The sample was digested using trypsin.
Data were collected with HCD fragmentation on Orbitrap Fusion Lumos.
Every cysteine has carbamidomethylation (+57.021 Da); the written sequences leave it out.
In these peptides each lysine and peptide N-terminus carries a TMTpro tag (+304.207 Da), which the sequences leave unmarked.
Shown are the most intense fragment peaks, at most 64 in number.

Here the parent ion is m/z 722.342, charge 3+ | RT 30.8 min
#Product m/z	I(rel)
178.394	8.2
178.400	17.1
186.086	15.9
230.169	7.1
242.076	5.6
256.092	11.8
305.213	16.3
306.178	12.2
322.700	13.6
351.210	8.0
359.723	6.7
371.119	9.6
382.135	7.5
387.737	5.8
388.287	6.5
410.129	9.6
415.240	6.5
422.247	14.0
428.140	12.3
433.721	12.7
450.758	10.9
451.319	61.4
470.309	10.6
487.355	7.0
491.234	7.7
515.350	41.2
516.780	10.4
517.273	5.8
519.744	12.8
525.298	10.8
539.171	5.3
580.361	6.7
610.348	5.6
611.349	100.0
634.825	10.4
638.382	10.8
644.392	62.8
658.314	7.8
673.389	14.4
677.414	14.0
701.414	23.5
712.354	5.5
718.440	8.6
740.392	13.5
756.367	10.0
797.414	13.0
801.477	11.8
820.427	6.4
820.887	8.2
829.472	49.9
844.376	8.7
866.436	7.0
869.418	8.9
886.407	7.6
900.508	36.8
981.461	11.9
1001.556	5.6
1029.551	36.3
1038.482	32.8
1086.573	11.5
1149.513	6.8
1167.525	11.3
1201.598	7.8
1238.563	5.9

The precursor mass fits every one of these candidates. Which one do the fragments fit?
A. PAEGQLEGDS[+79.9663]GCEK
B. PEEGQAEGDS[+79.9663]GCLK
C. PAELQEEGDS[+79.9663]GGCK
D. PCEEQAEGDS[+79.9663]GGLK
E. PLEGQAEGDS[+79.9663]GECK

Chosen: E (PLEGQAEGDS[+79.9663]GECK).

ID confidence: very high
Peak assignments:
y1+ 451.319
y2+ 611.349
y2++ 306.178
y3+ 740.392
y4+ 797.414
b2+ 515.350
b3+ 644.392
b4+ 701.414
b5+ 829.472
b6+ 900.508
b7+ 1029.551
b8+ 1086.573
b9+ 1201.598
y5-H3PO4+ 866.436
y5-H3PO4++ 433.721
y6-H3PO4+ 981.461
y6-H3PO4++ 491.234
y7-H3PO4+ 1038.482
y7-H3PO4++ 519.744
y8-H3PO4+ 1167.525
y9-H3PO4+ 1238.563
a2+ 487.355
a5+ 801.477
a7+ 1001.556
int. GQ 186.086
cleaved tag 305.213